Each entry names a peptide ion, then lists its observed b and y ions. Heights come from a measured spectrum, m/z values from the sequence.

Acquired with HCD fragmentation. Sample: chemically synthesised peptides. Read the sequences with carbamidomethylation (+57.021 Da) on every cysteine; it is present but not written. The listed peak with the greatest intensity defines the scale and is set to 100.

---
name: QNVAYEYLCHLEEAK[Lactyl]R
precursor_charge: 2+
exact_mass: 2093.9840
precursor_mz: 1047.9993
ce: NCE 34
data:
  - [175.119, 40, "y1"]
  - [243.109, 100, "b2"]
  - [342.177, 61, "b3"]
  - [375.235, 13, "y2"]
  - [413.214, 24, "b4"]
  - [446.272, 39, "y3"]
  - [575.315, 53, "y4"]
  - [704.357, 53, "y5"]
  - [817.441, 61, "y6"]
  - [954.500, 82, "y7"]

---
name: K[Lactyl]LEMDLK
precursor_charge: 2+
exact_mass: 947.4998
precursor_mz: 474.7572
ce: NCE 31
data:
  - [147.113, 51, "y1"]
  - [260.197, 100, "y2"]
  - [314.207, 38, "b2"]
  - [318.157, 1, "y5^2"]
  - [345.162, 1, "b5^2"]
  - [375.224, 24, "y3"]
  - [443.250, 35, "b3"]
  - [506.264, 22, "y4"]
  - [574.291, 5, "b4"]
  - [635.307, 82, "y5"]
  - [689.317, 16, "b5"]
  - [748.391, 46, "y6"]
  - [802.401, 1, "b6"]

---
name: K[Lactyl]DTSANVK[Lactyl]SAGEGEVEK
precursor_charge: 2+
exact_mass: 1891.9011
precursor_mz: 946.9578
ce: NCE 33
data:
  - [147.113, 26, "y1"]
  - [276.155, 41, "y2"]
  - [316.150, 51, "b2"]
  - [375.224, 26, "y3"]
  - [417.198, 37, "b3"]
  - [504.230, 9, "b4"]
  - [561.288, 38, "y5"]
  - [689.310, 18, "b6"]
  - [747.352, 49, "y7"]
  - [788.378, 18, "b7"]
  - [818.389, 41, "y8"]
  - [905.421, 100, "y9"]
  - [1105.537, 94, "y10"]
  - [1204.606, 35, "y11"]
  - [1318.649, 39, "y12"]
  - [1389.686, 23, "y13"]
  - [1476.718, 21, "y14"]

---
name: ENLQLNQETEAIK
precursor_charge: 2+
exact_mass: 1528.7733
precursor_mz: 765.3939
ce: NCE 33
data:
  - [147.113, 28, "y1"]
  - [244.093, 100, "b2"]
  - [260.197, 14, "y2"]
  - [331.234, 20, "y3"]
  - [357.177, 28, "b3"]
  - [460.277, 14, "y4"]
  - [485.235, 15, "b4"]
  - [561.324, 31, "y5"]
  - [690.367, 23, "y6"]
  - [818.425, 20, "y7"]
  - [932.468, 78, "y8"]
  - [1045.552, 81, "y9"]
  - [1173.611, 22, "y10"]
  - [1286.695, 10, "y11"]

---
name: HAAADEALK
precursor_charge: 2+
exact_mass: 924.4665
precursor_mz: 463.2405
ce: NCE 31
data:
  - [147.113, 100, "y1"]
  - [209.103, 92, "b2"]
  - [260.197, 24, "y2"]
  - [280.140, 15, "b3"]
  - [288.155, 8, "y5^2"]
  - [298.127, 3, "b6^2"]
  - [331.234, 25, "y3"]
  - [333.646, 3, "b7^2"]
  - [351.178, 15, "b4"]
  - [359.193, 3, "y7^2"]
  - [460.277, 23, "y4"]
  - [466.204, 31, "b5"]
  - [575.304, 1, "y5"]
  - [595.247, 27, "b6"]
  - [646.341, 1, "y6"]
  - [666.284, 51, "b7"]
  - [717.378, 58, "y7"]
  - [779.368, 11, "b8"]
  - [788.415, 46, "y8"]

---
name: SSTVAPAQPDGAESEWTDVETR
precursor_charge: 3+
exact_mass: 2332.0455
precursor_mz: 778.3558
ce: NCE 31
data:
  - [175.119, 59, "y1"]
  - [203.108, 1, "y3^2"]
  - [276.119, 12, "b3"]
  - [276.167, 40, "y2"]
  - [360.680, 2, "y6^2"]
  - [375.187, 28, "b4"]
  - [405.209, 15, "y3"]
  - [446.225, 40, "b5"]
  - [453.719, 8, "y7^2"]
  - [504.278, 20, "y4"]
  - [614.314, 100, "b7"]
  - [619.305, 37, "y5"]
  - [626.278, 2, "y10^2"]
  - [720.352, 39, "y6"]
  - [796.347, 27, "y14^2"]
  - [906.432, 49, "y7"]
  - [944.421, 8, "y17^2"]
  - [954.453, 2, "b10"]
  - [1011.474, 7, "b11"]
  - [1035.474, 9, "y8"]
  - [1122.506, 16, "y9"]
  - [1123.514, 8, "y21^2"]
  - [1251.549, 6, "y10"]
  - [1298.586, 2, "b14"]
  - [1322.586, 1, "y11"]
  - [1379.607, 6, "y12"]
  - [1427.629, 2, "b15"]
  - [1591.687, 7, "y14"]
  - [1613.708, 1, "b16"]
  - [1719.746, 2, "y15"]